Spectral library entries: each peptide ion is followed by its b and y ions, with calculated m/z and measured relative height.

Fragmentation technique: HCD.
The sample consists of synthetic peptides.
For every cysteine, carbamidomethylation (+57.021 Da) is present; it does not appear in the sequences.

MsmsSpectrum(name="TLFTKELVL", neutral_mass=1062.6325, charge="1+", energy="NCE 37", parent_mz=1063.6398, mass=[215.139, 362.207, 463.255, 591.350, 720.393], intensity=[100, 25, 15, 12, 68], annotation=["b2", "b3", "b4", "b5", "b6"])

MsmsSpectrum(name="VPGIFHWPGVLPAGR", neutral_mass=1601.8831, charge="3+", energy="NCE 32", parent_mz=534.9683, mass=[175.119, 197.128, 200.619, 232.140, 254.150, 257.161, 303.178, 326.184, 367.234, 383.732, 400.230, 419.224, 467.750, 476.772, 496.261, 513.314, 545.301, 545.795, 602.337, 612.383, 618.835, 651.361, 669.404, 675.378, 686.382, 703.888, 752.415, 766.457, 837.441, 952.536, 991.515, 1089.595, 1090.583, 1203.667, 1236.664], intensity=[3, 6, 18, 2, 13, 4, 5, 1, 6, 40, 96, 2, 1, 4, 18, 26, 4, 4, 1, 9, 4, 13, 21, 2, 1, 18, 21, 100, 6, 13, 12, 3, 5, 1, 1], annotation=["y1", "b2", "y4(2+)", "y2", "b3", "y5(2+)", "y3", "b6(2+)", "b4", "y8(2+)", "y4", "b7(2+)", "b8(2+)", "y9(2+)", "b9(2+)", "y5", "y10(2+)", "b10(2+)", "b11(2+)", "y6", "y11(2+)", "b6", "y7", "y12(2+)", "b13(2+)", "y13(2+)", "y14(2+)", "y8", "b7", "y9", "b9", "y10", "b10", "b11", "y11"])

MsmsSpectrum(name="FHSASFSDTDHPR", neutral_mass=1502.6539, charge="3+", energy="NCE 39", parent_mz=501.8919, mass=[175.119, 272.172, 285.135, 370.670, 372.167, 409.231, 414.186, 487.720, 524.258, 530.236, 625.305, 740.332, 827.364, 974.433, 1061.465], intensity=[100, 79, 89, 9, 8, 83, 9, 9, 36, 20, 35, 34, 43, 12, 12], annotation=["y1", "y2", "b2", "y6(2+)", "b3", "y3", "y7(2+)", "y8(2+)", "y4", "b5", "y5", "y6", "y7", "y8", "y9"])

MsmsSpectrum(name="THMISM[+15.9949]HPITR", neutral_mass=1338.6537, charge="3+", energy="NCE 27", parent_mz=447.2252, mass=[175.119, 239.114, 243.655, 276.167, 312.185, 370.154, 385.703, 389.251, 427.686, 429.219, 483.238, 485.761, 486.303, 551.281, 570.270, 619.810, 623.362, 717.306, 770.398, 854.365, 857.430, 970.514], intensity=[5, 70, 44, 8, 9, 20, 3, 10, 6, 21, 6, 18, 100, 49, 3, 1, 13, 7, 2, 2, 11, 1], annotation=["y1", "b2", "y4(2+)", "y2", "y5(2+)", "b3", "y6(2+)", "y3", "b7(2+)", "y7(2+)", "b4", "y8(2+)", "y4", "y9(2+)", "b5", "y10(2+)", "y5", "b6", "y6", "b7", "y7", "y8"])

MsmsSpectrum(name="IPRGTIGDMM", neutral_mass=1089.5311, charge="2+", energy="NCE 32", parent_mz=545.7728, mass=[150.058, 211.144, 281.099, 367.245, 405.727, 489.231, 525.314, 638.398, 695.420, 810.447, 880.402, 941.487, 977.454], intensity=[28, 1, 10, 2, 12, 2, 5, 7, 6, 100, 3, 19, 12], annotation=["y1", "b2", "y2", "b3", "b8(2+)", "y9(2+)", "b5", "b6", "b7", "b8", "y8", "b9", "y9"])

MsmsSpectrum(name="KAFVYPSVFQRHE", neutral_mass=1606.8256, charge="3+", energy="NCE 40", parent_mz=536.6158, mass=[148.060, 200.139, 285.119, 347.208, 353.700, 358.677, 397.216, 408.212, 441.220, 446.276, 451.728, 500.254, 569.279, 581.786, 584.313, 609.340, 716.347, 793.424, 815.416, 892.493, 902.448, 999.501, 1162.564, 1261.632], intensity=[12, 9, 22, 8, 1, 14, 1, 6, 19, 33, 9, 49, 48, 13, 3, 47, 100, 11, 26, 3, 43, 81, 12, 3], annotation=["y1", "b2", "y2", "b3", "b6(2+)", "y5(2+)", "b7(2+)", "y6(2+)", "y3", "b4", "y7(2+)", "y8(2+)", "y4", "y9(2+)", "b10(2+)", "b5", "y5", "b7", "y6", "b8", "y7", "y8", "y9", "y10"])

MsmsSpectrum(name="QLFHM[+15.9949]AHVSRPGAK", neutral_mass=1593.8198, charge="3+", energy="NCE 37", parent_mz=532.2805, mass=[147.113, 218.150, 242.150, 275.171, 357.716, 372.224, 389.218, 426.246, 441.208, 461.764, 526.277, 528.325, 535.282, 603.812, 615.357, 677.346, 714.426, 851.485, 922.522, 1069.557], intensity=[30, 4, 11, 4, 4, 25, 3, 33, 3, 8, 29, 8, 25, 32, 100, 26, 91, 32, 29, 7], annotation=["y1", "y2", "b2", "y3", "y7(2+)", "y4", "b3", "y8(2+)", "b7(2+)", "y9(2+)", "b4", "y5", "y10(2+)", "y11(2+)", "y6", "y12(2+)", "y7", "y8", "y9", "y10"])

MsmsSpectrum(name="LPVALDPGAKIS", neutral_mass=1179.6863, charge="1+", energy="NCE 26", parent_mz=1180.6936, mass=[211.144, 310.213, 347.229, 381.250, 418.266, 475.287, 494.334, 572.340, 609.361, 687.367, 706.413, 763.435, 800.451, 834.472, 871.488, 962.567, 970.557, 1067.609, 1075.651], intensity=[1, 2, 2, 5, 1, 1, 2, 100, 29, 9, 1, 2, 3, 12, 6, 14, 2, 2, 26], annotation=["b2", "b3", "y3", "b4", "y4", "y5", "b5", "y6", "b6", "y7", "b7", "b8", "y8", "b9", "y9", "b10", "y10", "y11", "b11"])

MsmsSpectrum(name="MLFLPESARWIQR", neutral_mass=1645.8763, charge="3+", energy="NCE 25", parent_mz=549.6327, mass=[175.119, 245.132, 392.200, 458.759, 505.284, 523.279, 523.281, 571.807, 628.349, 701.883, 758.425], intensity=[1, 14, 8, 1, 1, 1, 1, 36, 17, 100, 18], annotation=["y1", "b2", "b3", "y7(2+)", "b4", "b9(2+)", "y8(2+)", "y9(2+)", "y10(2+)", "y11(2+)", "y12(2+)"])

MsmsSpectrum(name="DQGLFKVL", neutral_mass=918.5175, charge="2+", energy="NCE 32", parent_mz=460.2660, mass=[132.102, 231.170, 244.093, 301.114, 310.213, 359.265, 414.198, 506.334, 561.267, 619.418, 676.439, 689.362, 788.430], intensity=[70, 22, 100, 85, 2, 59, 22, 39, 11, 3, 32, 2, 16], annotation=["y1", "y2", "b2", "b3", "y5(2+)", "y3", "b4", "y4", "b5", "y5", "y6", "b6", "b7"])